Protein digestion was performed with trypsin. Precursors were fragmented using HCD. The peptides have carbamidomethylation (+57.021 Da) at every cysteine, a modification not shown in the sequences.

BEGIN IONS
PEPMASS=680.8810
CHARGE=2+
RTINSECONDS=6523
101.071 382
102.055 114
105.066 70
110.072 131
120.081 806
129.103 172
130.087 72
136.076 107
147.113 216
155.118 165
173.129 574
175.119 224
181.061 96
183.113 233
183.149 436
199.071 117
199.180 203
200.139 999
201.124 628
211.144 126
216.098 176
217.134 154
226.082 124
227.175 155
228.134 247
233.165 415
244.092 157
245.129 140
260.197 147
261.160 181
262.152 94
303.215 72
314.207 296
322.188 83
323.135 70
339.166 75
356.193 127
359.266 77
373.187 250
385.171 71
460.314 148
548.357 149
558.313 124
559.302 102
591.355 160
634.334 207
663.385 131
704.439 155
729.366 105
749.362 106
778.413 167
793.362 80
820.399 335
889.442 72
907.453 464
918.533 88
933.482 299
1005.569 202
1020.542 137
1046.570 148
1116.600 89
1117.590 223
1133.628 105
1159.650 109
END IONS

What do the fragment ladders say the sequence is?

The uncharged mass of the precursor at m/z 680.8810 (2+) is 1359.747 Da.

y series, C-terminal residue first, counted from water plus a proton (19.018):
y1 147.113: +128.095 = K
y2 260.197: +113.084 = L/I
y3 359.266: +99.069 = V
y4 460.314: +101.048 = T
y5 591.355: +131.041 = M
y6 704.439: +113.084 = L/I
y8 918.533: +214.094 = a gap, perhaps D + V
y9 1005.569: +87.036 = S
y10 1133.628: +128.059 = Q
Intact peptide (MH+) less the final y ion: 227.13 = a gap, perhaps A + R, or L/I + N, or Q + V

b series | from N-terminus | start H+ (1.007):
b2 228.134: +227.127 = a gap, perhaps A + R, or L/I + N, or Q + V
b3 356.193: +128.059 = Q

Partial sequence: [227.127]QS[214.094]LMTVLK. Read L as L or I.

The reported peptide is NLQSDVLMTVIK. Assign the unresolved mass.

NL accounts for the 227.127 gap (calc. 227.127).
DV accounts for the 214.094 gap (calc. 214.095).
Whole peptide: calculated 1359.743 Da, measured 1359.747.

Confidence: 99%
Assignments: {"imm(Q)": 101.071, "y1-H2O": 129.103, "y1-NH3": 130.087, "y1": 147.113, "a2": 200.139, "b2": 228.134, "y2": 260.197, "int TVI": 314.207, "b3-NH3": 339.166, "b3": 356.193, "y3": 359.266, "y4": 460.314, "y10-H2O++": 558.313, "y5": 591.355, "y6": 704.439, "y8": 918.533, "y9": 1005.569, "y10-NH3": 1116.600, "y10": 1133.628}
Probably mixed in: ENPIEDDLIFR, charge 2, m/z 680.84; its peaks: y1 175.119, b2 244.092, y2 322.188, y4 548.357, y5 663.385, y6 778.413, y7 907.453, y8 1020.542, y9 1117.590